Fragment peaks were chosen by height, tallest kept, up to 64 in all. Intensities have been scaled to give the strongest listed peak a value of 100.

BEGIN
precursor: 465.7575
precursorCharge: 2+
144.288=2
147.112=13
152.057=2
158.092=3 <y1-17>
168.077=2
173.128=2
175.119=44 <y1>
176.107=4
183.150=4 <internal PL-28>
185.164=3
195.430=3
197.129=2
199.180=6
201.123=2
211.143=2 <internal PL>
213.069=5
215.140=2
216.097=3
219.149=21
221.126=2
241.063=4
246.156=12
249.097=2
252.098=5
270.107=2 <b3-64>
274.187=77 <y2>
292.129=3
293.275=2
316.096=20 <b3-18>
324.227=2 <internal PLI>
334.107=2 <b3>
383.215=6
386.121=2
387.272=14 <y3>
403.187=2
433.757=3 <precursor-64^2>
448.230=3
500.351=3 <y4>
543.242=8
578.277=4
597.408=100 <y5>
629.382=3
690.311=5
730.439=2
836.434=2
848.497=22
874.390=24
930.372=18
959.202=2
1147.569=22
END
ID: EGM[Oxidation]PLIVR
Probability correct: 99%
Modifications: oxidation on M3; Chemical formula: C40H71N11O12S; Calculated monoisotopic mass: 929.5004 Da; Precursor error: +0.0 ppm; Share of listed intensity explained: 55%; Bond coverage: 5 of 7; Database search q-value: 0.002; Protein: rRNA biogenesis protein RRP5 (let-716, Q18038); Location: 206-213; Species: Caenorhabditis elegans; Residues whose order the peaks leave open: E1-M3

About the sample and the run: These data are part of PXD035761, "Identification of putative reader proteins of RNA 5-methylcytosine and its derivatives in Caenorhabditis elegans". The sample was obtained from Caenorhabditis elegans. Sample conditions: material: whole worm lysate, RNA bait pulldown; time: gravid adult; medium: NGM plates with E. coli HB101. The protein sample was treated with trypsin for digestion. Note that the instrument was Q Exactive. Charge deconvolution was applied to those fragments whose charge was readable.